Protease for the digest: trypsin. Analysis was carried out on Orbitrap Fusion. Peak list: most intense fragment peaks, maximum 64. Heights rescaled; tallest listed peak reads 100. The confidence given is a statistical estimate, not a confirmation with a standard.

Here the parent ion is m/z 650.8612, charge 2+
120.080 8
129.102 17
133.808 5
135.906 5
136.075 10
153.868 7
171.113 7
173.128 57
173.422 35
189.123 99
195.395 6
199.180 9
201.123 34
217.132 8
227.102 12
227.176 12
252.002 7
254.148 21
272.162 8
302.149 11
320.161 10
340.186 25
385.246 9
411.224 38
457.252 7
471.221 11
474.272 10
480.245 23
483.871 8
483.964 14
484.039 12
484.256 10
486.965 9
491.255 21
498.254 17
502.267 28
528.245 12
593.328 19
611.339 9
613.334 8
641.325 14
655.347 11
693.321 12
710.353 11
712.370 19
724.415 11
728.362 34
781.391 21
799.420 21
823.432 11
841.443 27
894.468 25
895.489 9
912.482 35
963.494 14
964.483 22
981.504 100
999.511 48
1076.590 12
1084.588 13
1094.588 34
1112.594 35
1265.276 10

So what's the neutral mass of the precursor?
1299.708 Da, from (m/z − 1.00728) × 2.

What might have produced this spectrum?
{"SLGPFPEIASLLG": "99%"}

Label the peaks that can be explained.
Imm-F (120.08), y(2)-H2O (171.11), a(2) (173.13), y(2) (189.12), internal LL-CO (199.18), b(2) (201.12), internal PE (227.10), internal LL (227.18), internal IAS-H2O (254.15), internal IAS (272.16), internal GPF (302.15), internal PEI (340.19), internal IASL (385.25), internal PEIA (411.22), internal PFPE (471.22), a(5) (474.27), b(5)-H2O (484.26), internal PEIAS (498.25), b(5) (502.27), internal PEIASL (611.34), internal PFPEIA (655.35), b(7)-H2O (710.35), b(7) (728.36), b(8)-H2O (823.43), b(8) (841.44), b(9)-H2O (894.47), b(9) (912.48), b(10)-H2O (981.50), b(10) (999.51), b(11)-H2O (1094.59), b(11) (1112.59)